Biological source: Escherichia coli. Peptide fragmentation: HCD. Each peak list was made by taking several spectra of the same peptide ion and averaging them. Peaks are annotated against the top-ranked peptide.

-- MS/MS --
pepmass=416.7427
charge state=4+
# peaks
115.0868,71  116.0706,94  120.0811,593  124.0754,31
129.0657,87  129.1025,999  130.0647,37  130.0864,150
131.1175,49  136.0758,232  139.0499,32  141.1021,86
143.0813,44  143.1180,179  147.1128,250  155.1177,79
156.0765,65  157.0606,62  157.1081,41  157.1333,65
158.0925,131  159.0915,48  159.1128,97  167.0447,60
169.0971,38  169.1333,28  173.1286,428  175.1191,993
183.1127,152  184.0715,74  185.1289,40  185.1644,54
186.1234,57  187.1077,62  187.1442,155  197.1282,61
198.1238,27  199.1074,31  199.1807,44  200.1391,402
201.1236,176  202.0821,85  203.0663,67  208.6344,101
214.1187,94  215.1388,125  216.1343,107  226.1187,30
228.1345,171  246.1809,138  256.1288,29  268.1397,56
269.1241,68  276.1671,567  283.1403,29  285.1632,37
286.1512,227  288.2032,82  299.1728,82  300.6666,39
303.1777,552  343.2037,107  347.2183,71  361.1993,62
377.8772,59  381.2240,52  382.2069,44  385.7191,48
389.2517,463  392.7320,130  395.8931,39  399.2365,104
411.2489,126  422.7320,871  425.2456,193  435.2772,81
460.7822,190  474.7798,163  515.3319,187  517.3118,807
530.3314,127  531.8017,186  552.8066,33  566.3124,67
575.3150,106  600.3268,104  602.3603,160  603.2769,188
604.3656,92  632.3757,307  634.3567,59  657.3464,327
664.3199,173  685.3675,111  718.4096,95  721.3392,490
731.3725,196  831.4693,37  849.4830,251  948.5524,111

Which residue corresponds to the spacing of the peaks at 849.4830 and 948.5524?
Subtraction gives 99.0694, which matches the residue mass of valine (V) (99.0684).

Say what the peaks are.
175.1191 → y1 +R
303.1777 → y2 +Q
208.6344 → y3++ +I
515.3319 → y4 +V
602.3603 → y5 +S
216.1343 → b2 +SK
849.4830 → b8
425.2456 → b8++
948.5524 → b9 +V
474.7798 → b9++
531.8017 → b10++ +N
575.3150 → b11++ +S
157.1081 → y1-H2O
158.0925 → y1-NH3
285.1632 → y2-H2O
286.1512 → y2-NH3
399.2365 → y3-NH3
198.1238 → b2-H2O
199.1074 → b2-NH3
831.4693 → b8-H2O
566.3124 → b11-H2O++
228.1345 → int(GAV)
343.2037 → int(TLGA)
136.0758 → Imm-Y

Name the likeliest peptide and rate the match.
SKKYTLGAVNSVIQR (prob. 0.99)